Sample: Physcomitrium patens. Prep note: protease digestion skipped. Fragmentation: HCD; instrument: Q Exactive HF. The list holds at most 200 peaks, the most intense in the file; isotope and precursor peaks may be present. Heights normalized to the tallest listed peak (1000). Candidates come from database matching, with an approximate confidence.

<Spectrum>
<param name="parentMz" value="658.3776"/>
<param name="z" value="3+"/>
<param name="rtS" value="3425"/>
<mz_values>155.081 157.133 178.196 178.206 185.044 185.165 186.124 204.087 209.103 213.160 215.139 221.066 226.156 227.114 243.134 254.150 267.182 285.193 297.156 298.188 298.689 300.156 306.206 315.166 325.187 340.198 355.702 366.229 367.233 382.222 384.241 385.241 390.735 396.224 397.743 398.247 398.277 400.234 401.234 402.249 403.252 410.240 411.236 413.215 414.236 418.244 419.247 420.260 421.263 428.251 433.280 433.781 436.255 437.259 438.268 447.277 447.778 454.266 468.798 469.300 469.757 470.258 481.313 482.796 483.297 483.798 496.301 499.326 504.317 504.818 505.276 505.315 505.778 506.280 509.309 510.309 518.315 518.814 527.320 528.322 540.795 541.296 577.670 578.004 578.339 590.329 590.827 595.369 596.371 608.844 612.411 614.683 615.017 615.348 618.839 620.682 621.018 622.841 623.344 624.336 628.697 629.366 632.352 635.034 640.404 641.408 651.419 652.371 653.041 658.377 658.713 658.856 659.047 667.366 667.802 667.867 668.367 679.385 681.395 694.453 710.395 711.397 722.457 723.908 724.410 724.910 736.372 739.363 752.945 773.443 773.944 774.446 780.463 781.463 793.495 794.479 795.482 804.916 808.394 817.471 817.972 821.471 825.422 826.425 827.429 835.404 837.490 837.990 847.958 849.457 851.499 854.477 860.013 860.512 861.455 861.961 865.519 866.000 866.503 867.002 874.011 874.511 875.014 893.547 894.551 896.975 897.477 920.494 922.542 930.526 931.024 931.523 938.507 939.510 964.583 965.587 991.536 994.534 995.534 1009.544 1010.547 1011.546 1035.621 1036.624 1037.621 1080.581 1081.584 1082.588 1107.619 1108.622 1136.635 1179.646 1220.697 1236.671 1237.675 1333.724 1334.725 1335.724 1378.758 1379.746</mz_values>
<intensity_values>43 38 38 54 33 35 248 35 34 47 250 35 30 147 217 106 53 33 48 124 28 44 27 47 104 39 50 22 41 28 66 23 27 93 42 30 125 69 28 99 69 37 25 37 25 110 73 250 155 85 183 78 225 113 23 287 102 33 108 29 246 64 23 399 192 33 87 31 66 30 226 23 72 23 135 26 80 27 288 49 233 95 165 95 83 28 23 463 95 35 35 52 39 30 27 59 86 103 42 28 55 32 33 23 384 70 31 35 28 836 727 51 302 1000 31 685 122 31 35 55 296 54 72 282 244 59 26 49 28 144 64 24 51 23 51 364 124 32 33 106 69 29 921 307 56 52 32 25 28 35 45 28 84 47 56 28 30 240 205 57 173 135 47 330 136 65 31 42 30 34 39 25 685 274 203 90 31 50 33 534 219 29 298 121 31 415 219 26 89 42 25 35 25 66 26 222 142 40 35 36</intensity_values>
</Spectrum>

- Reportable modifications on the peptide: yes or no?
  None.

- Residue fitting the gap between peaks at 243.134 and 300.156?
  Subtraction gives 57.022, which matches the residue mass of glycine (G) (57.021).

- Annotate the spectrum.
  [(227.114, "y2+"), (340.198, "y3+"), (496.301, "y4+"), (595.369, "y5+"), (298.188, "y5++"), (710.395, "y6+"), (355.702, "y6++"), (825.422, "y7+"), (413.215, "y7++"), (938.507, "y8+"), (469.757, "y8++"), (1009.544, "y9+"), (505.276, "y9++"), (1080.581, "y10+"), (540.795, "y10++"), (1179.646, "y11+"), (590.329, "y11++"), (1236.671, "y12+"), (618.839, "y12++"), (1333.724, "y13+"), (667.366, "y13++"), (723.908, "y14++"), (773.443, "y15++"), (837.490, "y16++"), (866.000, "y17++"), (577.670, "y17+++"), (930.526, "y18++"), (620.682, "y18+++"), (243.134, "b2+"), (300.156, "b3+"), (428.251, "b4+"), (527.320, "b5+"), (640.404, "b6+"), (794.479, "b8+"), (397.743, "b8++"), (893.547, "b9+"), (447.277, "b9++"), (964.583, "b10+"), (482.796, "b10++"), (1035.621, "b11+"), (518.315, "b11++"), (1378.758, "b14+"), (817.471, "b16++"), (874.011, "b17++"), (209.103, "y2-H2O+"), (808.394, "y7-NH3+"), (920.494, "y8-H2O+"), (991.536, "y9-H2O+"), (410.240, "b4-H2O+"), (509.309, "b5-H2O+"), (438.268, "b9-H2O++"), (215.139, "a2+"), (499.326, "a5+"), (612.411, "a6+"), (652.371, "precursor-H2O+++"), (658.377, "precursor+++"), (155.081, "int(PG)"), (185.165, "int(VL-CO)"), (186.124, "int(GK)"), (213.160, "int(VL)"), (254.150, "int(PGV)"), (285.193, "int(GKV)"), (297.156, "int(EGK-H2O)"), (315.166, "int(EGK)"), (325.187, "int(PGVA)"), (367.233, "int(VLPG)"), (396.224, "int(PGVAA)"), (398.277, "int(GKVL)"), (414.236, "int(EGKV)"), (298.689, "y5++ iso1"), (398.247, "b8++ iso1"), (447.778, "b9++ iso1"), (470.258, "y8++ iso1"), (483.297, "b10++ iso1"), (483.798, "b10++ iso2"), (505.778, "y9++ iso1"), (506.280, "y9++ iso2"), (510.309, "b5-H2O+ iso1"), (518.814, "b11++ iso1"), (528.322, "b5+ iso1"), (541.296, "y10++ iso1"), (578.004, "y17+++ iso1"), (578.339, "y17+++ iso2"), (590.827, "y11++ iso1"), (596.371, "y5+ iso1"), (621.018, "y18+++ iso1"), (641.408, "b6+ iso1"), (658.713, "precursor+++ iso1"), (659.047, "precursor+++ iso2"), (667.867, "y13++ iso1"), (668.367, "y13++ iso2"), (711.397, "y6+ iso1"), (724.410, "y14++ iso1"), (724.910, "y14++ iso2"), (773.944, "y15++ iso1"), (774.446, "y15++ iso2"), (795.482, "b8+ iso1"), (817.972, "b16++ iso1"), (826.425, "y7+ iso1"), (827.429, "y7+ iso2"), (837.990, "y16++ iso1"), (866.503, "y17++ iso1"), (867.002, "y17++ iso2"), (874.511, "b17++ iso1"), (875.014, "b17++ iso2"), (894.551, "b9+ iso1"), (931.024, "y18++ iso1"), (931.523, "y18++ iso2"), (939.510, "y8+ iso1"), (965.587, "b10+ iso1"), (1010.547, "y9+ iso1"), (1011.546, "y9+ iso2"), (1036.624, "b11+ iso1"), (1037.621, "b11+ iso2"), (1081.584, "y10+ iso1"), (1082.588, "y10+ iso2"), (1237.675, "y12+ iso1"), (1334.725, "y13+ iso1"), (1335.724, "y13+ iso2")]

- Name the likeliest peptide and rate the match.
  LEGKVLPGVAALDDVRIHA [very high]